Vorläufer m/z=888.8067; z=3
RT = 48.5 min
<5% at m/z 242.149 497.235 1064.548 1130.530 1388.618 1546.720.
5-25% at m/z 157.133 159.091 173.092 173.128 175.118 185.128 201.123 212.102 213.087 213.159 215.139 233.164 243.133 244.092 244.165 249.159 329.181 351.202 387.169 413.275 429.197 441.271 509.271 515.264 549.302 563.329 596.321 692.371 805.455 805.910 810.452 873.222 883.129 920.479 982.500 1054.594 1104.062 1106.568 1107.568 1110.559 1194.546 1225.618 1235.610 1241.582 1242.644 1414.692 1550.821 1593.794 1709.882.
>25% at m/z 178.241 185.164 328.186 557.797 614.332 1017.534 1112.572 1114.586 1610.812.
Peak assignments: y1 (175.12) | y4 (563.33) | y5 (692.37) | y6 (805.46) | y7 (920.48) | y8 (1017.53) | y8^2 (509.27) | y9 (1114.59) | y9^2 (557.80) | y10 (1242.64) | y12 (1414.69) | y14 (1610.81) | y14^2 (805.91) | y15 (1709.88) | y20^2 (1112.57) | b2 (213.16) | b3 (328.19) | b4 (441.27) | b10 (1054.59) | b15 (1550.82) | y10-17 (1225.62) | y14-17 (1593.79) | y20-17^2 (1104.06) | a2 (185.16) | a4 (413.28) | prec-17^3 (883.13) | int PD (213.09) | int IE-28 (215.14) | int QI (242.15) | int IE (243.13) | int DQ (244.09) | int PGMT (387.17) | int PVGDQ (497.24) | int PGMTK (515.26) | int PGMTKV (614.33)
Suggested sequence: LVDLPGMTKVPVGDQPPDIEFQIR
Reliability: secure, 99%
Modifications: none
Formula: C120H194N30O36S
Monoisotopic mass: 2663.3993 Da
Mass error: -0.4 ppm
Matched intensity: 72%
Bond coverage: 14 of 23
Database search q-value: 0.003
Peptide ends: one end was not made by the enzyme
Order not fixed by the main ion series: L1-V2, P5-K9, P11-V12, G13-D14, F21-I23

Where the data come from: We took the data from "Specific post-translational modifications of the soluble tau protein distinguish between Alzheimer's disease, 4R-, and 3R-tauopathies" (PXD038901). The sample derives from Homo sapiens. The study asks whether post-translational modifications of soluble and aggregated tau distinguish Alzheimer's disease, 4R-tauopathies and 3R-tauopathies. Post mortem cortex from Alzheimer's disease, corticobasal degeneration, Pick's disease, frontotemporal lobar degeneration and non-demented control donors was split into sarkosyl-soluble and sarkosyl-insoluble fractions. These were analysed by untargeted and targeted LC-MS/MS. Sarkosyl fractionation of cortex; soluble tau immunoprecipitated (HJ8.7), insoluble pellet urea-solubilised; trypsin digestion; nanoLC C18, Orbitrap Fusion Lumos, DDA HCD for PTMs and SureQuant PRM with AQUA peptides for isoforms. Conditions of this sample: material: post mortem brain cortex. Proteolysis was carried out with trypsin. The fragmentation method was HCD, and the measurements were made on Orbitrap Fusion Lumos.